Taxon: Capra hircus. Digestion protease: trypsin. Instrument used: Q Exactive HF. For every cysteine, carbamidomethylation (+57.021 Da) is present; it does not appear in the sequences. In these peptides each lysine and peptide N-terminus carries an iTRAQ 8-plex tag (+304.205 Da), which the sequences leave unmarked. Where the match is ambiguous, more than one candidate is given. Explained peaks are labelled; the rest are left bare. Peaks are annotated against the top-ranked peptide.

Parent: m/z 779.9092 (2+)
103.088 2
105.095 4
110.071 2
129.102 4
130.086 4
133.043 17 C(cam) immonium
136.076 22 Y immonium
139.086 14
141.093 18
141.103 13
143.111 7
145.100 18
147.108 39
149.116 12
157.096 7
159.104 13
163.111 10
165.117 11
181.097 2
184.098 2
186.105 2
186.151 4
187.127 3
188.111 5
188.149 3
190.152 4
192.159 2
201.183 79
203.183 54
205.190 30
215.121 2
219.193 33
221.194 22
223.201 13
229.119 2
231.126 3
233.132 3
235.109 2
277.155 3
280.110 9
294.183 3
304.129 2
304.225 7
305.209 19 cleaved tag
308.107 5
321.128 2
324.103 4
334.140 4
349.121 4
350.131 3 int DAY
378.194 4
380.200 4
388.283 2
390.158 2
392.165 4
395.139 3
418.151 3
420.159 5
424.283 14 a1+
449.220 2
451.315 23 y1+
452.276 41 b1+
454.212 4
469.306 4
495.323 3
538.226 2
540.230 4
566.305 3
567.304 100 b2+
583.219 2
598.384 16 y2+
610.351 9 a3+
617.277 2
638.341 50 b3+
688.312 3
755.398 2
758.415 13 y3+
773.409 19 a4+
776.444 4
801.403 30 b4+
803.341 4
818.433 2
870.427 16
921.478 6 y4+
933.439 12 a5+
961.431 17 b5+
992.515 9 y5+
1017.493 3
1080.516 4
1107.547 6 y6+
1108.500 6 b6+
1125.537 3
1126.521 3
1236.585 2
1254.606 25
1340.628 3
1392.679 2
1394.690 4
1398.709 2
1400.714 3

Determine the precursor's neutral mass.
1557.804 Da; that is (m/z − 1.00728) times 2.

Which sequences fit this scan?
1) FDAYCFK - 0.99

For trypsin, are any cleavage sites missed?
There are none.

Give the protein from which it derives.
Versican core protein (VCAN, A0A452G645), residues 342 to 348 (shared; other genes: 1).